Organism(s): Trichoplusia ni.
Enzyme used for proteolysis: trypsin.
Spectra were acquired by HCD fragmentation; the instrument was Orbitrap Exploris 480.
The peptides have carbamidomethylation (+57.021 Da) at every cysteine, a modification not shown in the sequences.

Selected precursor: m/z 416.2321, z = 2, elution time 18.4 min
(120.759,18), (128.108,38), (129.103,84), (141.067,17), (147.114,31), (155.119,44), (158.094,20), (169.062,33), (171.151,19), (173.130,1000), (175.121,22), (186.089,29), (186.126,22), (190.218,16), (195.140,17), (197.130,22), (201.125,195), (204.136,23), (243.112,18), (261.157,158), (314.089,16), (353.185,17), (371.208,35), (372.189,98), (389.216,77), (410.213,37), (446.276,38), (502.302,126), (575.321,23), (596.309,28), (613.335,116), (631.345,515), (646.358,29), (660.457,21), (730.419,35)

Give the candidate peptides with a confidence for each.
TVELQGGK
Confidence: confident

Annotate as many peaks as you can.
y1-H2O (129.103) | y1 (147.114) | internal QG-CO (158.094) | a2 (173.130) | internal QG (186.089) | y2-H2O (186.126) | b2 (201.125) | y2 (204.136) | internal QGG (243.112) | y3 (261.157) | y4-H2O (371.208) | y4-NH3 (372.189) | y4 (389.216) | y5 (502.302) | y6-H2O (613.335) | y6 (631.345) | y7 (730.419)

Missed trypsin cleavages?
Zero.

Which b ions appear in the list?
b2.